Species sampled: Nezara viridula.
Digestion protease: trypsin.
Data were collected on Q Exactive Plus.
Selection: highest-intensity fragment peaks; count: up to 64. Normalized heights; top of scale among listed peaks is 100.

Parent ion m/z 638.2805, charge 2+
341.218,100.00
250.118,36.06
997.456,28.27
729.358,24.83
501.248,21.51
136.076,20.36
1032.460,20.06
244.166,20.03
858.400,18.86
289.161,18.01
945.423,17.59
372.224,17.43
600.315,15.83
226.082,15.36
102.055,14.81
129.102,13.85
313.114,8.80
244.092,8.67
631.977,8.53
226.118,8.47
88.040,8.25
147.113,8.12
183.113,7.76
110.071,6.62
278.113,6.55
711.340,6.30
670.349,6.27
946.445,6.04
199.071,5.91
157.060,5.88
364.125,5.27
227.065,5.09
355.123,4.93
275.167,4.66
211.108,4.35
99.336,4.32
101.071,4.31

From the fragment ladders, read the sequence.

The 2+ precursor ion, m/z 638.2805, has neutral mass 1274.546 Da.

Here is the y series, read from the C-terminus and starting from water plus a proton (19.018):
y1 147.113: +128.095 = K
y2 244.166: +97.053 = P
y3 341.218: +97.052 = P
y4 501.248: +160.030 = C(+57.02)
y5 600.315: +99.067 = V
y6 729.358: +129.043 = E
y7 858.400: +129.042 = E
y8 945.423: +87.023 = S
y9 1032.460: +87.037 = S
Last y ion to MH+: 243.09 = a gap that could be D + Q, or E + N, or G + W

These singly charged ions give only part of the sequence: (243.09 Da)SSEEVC(cam)PPK.

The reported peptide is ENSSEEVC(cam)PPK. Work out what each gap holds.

243.09: EN, 243.086 by calculation
Calculated mass 1274.545 Da; observed 1274.546 Da.

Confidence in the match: 99%
What each peak is:
- 147.113: y1
- 244.166: y2
- 341.218: y3
- 501.248: y4
- 600.315: y5
- 729.358: y6
- 858.400: y7
- 945.423: y8
- 1032.460: y9
- 244.092: b2
- 129.102: y1-H2O
- 711.340: y6-H2O
- 226.082: b2-H2O
- 227.065: b2-NH3
- 313.114: b3-H2O
- 102.055: a1